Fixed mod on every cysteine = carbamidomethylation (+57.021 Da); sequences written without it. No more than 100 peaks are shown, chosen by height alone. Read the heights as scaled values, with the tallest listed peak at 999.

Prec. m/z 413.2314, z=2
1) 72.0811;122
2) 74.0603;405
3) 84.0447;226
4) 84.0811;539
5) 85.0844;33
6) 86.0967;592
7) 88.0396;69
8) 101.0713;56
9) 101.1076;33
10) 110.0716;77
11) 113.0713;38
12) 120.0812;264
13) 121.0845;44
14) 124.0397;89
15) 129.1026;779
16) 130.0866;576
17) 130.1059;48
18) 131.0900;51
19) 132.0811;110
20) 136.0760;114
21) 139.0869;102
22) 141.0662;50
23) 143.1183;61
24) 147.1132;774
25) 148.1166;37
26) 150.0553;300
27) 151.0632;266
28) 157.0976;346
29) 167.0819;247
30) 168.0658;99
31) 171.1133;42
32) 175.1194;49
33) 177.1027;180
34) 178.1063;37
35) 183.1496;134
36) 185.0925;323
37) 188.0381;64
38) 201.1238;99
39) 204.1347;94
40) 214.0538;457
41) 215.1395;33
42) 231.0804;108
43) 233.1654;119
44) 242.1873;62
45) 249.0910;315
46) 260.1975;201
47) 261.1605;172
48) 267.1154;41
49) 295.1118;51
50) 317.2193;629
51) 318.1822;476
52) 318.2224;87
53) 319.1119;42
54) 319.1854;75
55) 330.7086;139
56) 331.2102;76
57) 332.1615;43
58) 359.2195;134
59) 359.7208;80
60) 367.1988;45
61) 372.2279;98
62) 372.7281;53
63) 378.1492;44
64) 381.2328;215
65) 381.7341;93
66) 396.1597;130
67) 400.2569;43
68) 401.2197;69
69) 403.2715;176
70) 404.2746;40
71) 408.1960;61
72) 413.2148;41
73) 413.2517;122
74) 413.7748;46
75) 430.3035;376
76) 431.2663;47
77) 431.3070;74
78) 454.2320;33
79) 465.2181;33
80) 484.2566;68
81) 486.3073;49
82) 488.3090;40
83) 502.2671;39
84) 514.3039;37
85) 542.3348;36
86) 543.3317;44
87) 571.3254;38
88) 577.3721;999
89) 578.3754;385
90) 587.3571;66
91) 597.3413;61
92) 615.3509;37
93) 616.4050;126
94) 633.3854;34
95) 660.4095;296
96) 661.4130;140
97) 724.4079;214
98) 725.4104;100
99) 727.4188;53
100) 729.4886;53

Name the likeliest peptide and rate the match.
TM(+15.99)FLGLK
Estimated confidence: very high
Could also be: none in contention

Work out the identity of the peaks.
74.06 a1, 84.08 immonium K-NH3, 85.08 immonium K-NH3 isotope, 86.10 immonium L/I, 101.11 immonium K, 120.08 immonium F, 121.08 immonium F isotope, 129.10 y1-H2O, 130.09 y1-NH3, 130.11 y1-H2O isotope, 131.09 y1-NH3 isotope, 147.11 y1, 148.12 y1 isotope, 185.09 b2-CH4SO, 231.08 b2-H2O, 242.19 y2-H2O, 249.09 b2, 260.20 y2, 317.22 y3, 318.18 internal FLG, 318.22 y3 isotope, 319.19 internal FLG isotope, 332.16 b3-CH4SO, 378.15 b3-H2O, 381.23 precursor-CH4SO++, 381.73 precursor-CH4SO++ isotope, 396.16 b3, 408.20 internal M(+15.99)FL, 430.30 y4, 431.27 internal FLGL, 431.31 y4 isotope, 465.22 internal M(+15.99)FLG, 502.27 b5-CH4SO, 577.37 y5, 578.38 y5 isotope, 615.35 b6-CH4SO, 660.41 y6-CH4SO, 661.41 y6-CH4SO isotope, 724.41 y6, 725.41 y6 isotope